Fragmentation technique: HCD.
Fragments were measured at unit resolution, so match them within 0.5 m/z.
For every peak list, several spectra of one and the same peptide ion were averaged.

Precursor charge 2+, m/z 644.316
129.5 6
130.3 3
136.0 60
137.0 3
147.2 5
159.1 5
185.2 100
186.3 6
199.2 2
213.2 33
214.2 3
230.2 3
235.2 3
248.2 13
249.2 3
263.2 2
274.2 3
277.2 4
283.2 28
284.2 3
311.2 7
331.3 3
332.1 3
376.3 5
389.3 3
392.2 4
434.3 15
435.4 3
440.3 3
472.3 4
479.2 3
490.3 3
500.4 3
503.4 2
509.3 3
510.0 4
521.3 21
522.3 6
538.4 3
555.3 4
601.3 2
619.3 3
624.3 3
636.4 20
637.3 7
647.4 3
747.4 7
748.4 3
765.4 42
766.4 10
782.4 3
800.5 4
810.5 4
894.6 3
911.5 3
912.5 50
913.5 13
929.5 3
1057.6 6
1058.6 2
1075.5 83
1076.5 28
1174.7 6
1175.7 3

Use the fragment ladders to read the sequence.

The precursor at m/z 644.316, charge 2+, has a neutral mass of 1286.617 Da.

y fragments, read from the C-terminus, starting with one water and one proton (19.018):
y1 147.2: +128.2 = K/Q
y2 248.2: +101.0 = T
y3 434.3: +186.1 = W
y4 521.3: +87.0 = S
y5 636.4: +115.1 = D
y6 765.4: +129.0 = E
y7 912.5: +147.1 = F
y8 1075.5: +163.0 = Y
y9 1174.7: +99.2 = V
The whole peptide (MH+) lies 112.9 above the last y ion, matching L/I

We read the b series from the N-terminus, starting from a proton (1.007):
b2 213.2: +212.2 = tentatively D + P, or L/I + V, order unknown
b3 376.3: +163.1 = Y

Assigned peptide LVYFEDSWTK, theoretical mass 1286.618 Da. These steps cannot tell L from I or K from Q.

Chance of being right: 99%
Assigned peaks: immonium Y 136.0 | y1 147.2 | immonium W 159.1 | a2 185.2 | b2 213.2 | y2-H2O 230.2 | y2 248.2 | b3 376.3 | y3 434.3 | y3 13C 435.4 | y4-H2O 503.4 | y4 521.3 | y4 13C 522.3 | y8²⁺ 538.4 | y5-NH3 619.3 | y5 636.4 | y5 13C 637.3 | y6-H2O 747.4 | y6 765.4 | y6 13C 766.4 | y7 912.5 | y7 13C 913.5 | y8-H2O 1057.6 | y8-H2O 13C 1058.6 | y8 1075.5 | y8 13C 1076.5 | y9 1174.7 | y9 13C 1175.7